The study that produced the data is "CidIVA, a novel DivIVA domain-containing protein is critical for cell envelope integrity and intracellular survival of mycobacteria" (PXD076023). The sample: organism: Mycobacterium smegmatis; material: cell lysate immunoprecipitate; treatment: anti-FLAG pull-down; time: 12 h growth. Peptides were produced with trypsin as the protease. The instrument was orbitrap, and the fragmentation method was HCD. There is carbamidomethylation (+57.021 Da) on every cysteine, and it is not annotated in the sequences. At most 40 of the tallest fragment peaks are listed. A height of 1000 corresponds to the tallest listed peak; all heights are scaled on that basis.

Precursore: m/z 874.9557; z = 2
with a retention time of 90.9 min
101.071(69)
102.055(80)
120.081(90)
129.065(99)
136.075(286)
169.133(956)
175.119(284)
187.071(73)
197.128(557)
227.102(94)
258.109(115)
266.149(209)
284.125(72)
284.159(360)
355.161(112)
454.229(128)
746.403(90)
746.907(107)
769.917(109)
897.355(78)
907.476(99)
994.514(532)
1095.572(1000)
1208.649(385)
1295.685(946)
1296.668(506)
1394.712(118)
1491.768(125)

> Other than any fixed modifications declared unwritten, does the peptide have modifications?
No, there is none to report.

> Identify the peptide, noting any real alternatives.
AGEPVSLTSTEFELLR
Est. probability: 99%
Next best: n/a

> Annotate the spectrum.
a2+ = 101.071, immonium E = 102.055, immonium F = 120.081, b2+ = 129.065, internal PV-CO = 169.133, y1+ = 175.119, internal GE = 187.071, internal PV = 197.128, internal EP = 227.102, b3+ = 258.109, internal PVS-H2O = 266.149, internal GEP = 284.125, internal PVS = 284.159, b4+ = 355.161, b5+ = 454.229, y13++ = 746.403, y13++ M+1 = 746.907, y7+ = 907.476, y8+ = 994.514, y9+ = 1095.572, y10+ = 1208.649, y11+ = 1295.685